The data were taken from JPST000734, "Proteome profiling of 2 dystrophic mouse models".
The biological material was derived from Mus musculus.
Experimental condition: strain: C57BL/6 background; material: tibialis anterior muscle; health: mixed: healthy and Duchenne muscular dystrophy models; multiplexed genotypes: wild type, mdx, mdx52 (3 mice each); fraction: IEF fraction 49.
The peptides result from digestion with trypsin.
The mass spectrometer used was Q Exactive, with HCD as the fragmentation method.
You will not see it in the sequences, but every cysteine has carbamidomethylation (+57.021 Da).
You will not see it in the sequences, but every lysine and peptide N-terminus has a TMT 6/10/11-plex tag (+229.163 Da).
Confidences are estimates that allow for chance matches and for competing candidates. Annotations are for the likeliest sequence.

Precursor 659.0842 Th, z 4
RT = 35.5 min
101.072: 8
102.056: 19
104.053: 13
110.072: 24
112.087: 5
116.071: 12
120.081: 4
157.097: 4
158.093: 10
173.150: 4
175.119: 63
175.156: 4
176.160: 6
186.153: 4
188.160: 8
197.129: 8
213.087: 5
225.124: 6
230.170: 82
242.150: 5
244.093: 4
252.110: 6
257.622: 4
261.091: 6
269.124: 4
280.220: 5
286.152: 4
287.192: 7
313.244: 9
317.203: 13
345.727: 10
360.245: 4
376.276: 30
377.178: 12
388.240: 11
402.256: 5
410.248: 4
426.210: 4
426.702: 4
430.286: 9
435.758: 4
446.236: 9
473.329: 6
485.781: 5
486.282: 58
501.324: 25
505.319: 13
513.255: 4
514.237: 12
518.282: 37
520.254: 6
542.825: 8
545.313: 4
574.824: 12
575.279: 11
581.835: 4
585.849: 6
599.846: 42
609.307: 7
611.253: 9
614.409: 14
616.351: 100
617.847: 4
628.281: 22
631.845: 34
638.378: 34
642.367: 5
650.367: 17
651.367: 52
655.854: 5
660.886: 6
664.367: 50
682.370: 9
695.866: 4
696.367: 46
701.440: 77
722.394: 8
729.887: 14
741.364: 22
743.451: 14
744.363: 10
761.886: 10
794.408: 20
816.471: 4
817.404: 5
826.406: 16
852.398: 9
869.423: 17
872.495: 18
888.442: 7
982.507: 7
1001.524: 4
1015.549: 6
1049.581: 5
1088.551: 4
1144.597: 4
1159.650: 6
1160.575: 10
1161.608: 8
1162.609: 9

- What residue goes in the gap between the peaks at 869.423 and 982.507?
  Between the peaks lies a gap of 113.084, matching leucine or isoleucine (L/I), for which the residue mass is 113.084.

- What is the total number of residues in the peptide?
  It contains 18 residues.

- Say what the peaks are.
  imm. Q: 101.072
imm. E: 102.056
imm. M: 104.053
imm. H: 110.072
imm. R-NH3: 112.087
y1-NH3: 158.093
y1: 175.119
tag ion: 230.170
y4^2+: 257.622
y3: 377.178
y7-H2O^2+: 426.210
y7-NH3^2+: 426.702
y4: 514.237
b5^2+: 518.282
b6^2+: 574.824
y5-NH3: 611.253
y5: 628.281
b7^2+: 631.845
b8^2+: 696.367
y6: 741.364
b9^2+: 761.886
b10-H2O^2+: 817.404
b10^2+: 826.406
y7-NH3: 852.398
y7: 869.423
y8: 982.507

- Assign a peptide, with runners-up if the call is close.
  * KM[Oxidation]EGDLNEMEIQLNHSN[Deamidated]R (0.98)